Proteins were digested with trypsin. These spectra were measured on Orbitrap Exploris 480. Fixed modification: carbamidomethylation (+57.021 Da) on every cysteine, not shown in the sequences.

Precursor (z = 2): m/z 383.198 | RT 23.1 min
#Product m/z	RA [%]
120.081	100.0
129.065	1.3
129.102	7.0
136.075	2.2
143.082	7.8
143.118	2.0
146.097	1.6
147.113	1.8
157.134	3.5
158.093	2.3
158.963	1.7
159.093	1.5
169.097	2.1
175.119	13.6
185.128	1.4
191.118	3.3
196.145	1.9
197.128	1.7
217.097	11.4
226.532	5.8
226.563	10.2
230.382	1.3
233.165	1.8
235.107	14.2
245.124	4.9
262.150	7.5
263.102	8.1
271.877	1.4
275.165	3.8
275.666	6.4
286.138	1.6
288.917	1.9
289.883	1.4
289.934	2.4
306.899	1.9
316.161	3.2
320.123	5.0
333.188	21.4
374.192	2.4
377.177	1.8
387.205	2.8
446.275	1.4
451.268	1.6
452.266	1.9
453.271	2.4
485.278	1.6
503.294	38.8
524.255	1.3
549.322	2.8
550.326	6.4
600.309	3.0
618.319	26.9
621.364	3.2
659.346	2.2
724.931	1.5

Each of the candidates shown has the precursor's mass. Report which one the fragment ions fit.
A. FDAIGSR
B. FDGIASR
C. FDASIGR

Answer B: FDGIASR. Counting the matched b and y ions gives 5 for A, 8 for B and 4 for C.

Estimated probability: 99%
Marked peaks: 120.081 immonium F; 157.134 internal IA-CO; 158.093 y1-NH3; 175.119 y1; 185.128 internal IA; 235.107 a2; 245.124 y2-NH3; 262.150 y2; 263.102 b2; 286.138 internal DGI; 316.161 y3-NH3; 320.123 b3; 333.188 y3; 374.192 prec-H2O²⁺; 446.275 y4; 485.278 y5-H2O; 503.294 y5; 600.309 y6-H2O; 618.319 y6